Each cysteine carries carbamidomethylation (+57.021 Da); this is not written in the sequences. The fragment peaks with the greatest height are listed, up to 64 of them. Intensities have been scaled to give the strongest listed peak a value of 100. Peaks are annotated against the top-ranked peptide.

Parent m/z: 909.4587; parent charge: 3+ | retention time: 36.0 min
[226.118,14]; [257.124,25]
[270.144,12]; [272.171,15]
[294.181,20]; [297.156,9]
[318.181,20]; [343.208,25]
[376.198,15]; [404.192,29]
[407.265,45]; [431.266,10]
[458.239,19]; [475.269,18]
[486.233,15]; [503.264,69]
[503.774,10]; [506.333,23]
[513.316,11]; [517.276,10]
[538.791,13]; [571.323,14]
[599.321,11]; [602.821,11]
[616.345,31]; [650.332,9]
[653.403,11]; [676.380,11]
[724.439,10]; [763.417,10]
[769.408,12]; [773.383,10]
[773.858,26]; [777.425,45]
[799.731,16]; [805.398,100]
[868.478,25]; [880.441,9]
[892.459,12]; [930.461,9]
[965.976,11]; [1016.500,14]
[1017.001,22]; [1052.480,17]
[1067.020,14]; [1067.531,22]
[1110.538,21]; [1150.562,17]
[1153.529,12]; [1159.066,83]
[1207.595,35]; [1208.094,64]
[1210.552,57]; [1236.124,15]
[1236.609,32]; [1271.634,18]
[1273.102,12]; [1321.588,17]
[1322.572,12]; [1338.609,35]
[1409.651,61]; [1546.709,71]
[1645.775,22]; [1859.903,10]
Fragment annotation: 1159.066 y22²⁺, 1546.709 y14, 1208.094 y23²⁺ isotope, 1409.651 y13, 1210.552 y11, 777.425 y7, 1207.595 y23²⁺, 1338.609 y12, 773.858 y14²⁺, 343.208 y3, 257.124 internal AQG, 1067.531 y20²⁺ isotope, 1645.775 y15, 1017.001 b21-H2O²⁺, 1110.538 y21²⁺, 1271.634 y25²⁺, 1052.480 y9, 1150.562 y22-NH3²⁺, 1321.588 y12-NH3, 272.171 y2, 1067.020 y20²⁺, 1016.500 y19²⁺, 226.118 internal AGP, 892.459 y8, 1153.529 y10, 513.316 y5, 676.380 y6, 965.976 y18²⁺, 1859.903 y17, 930.461 y17²⁺
Suggested sequence: AIAGPPSTTATLVHAQGTCDTYAVAPR
Certainty: firm, 99%
Alternative assignments: none found
Calculated monoisotopic mass: 2725.3494 Da
Backbone bonds with an ion: 21 of 26
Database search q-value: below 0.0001
Precursor neutral mass: 2725.354 Da
Order taken from the database: A1-I2, A3-G4, T11-L12, A23-V24, P26-R27

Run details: The enzyme used for digestion was trypsin. The mass spectrometer used was Q Exactive HF, with HCD as the fragmentation method.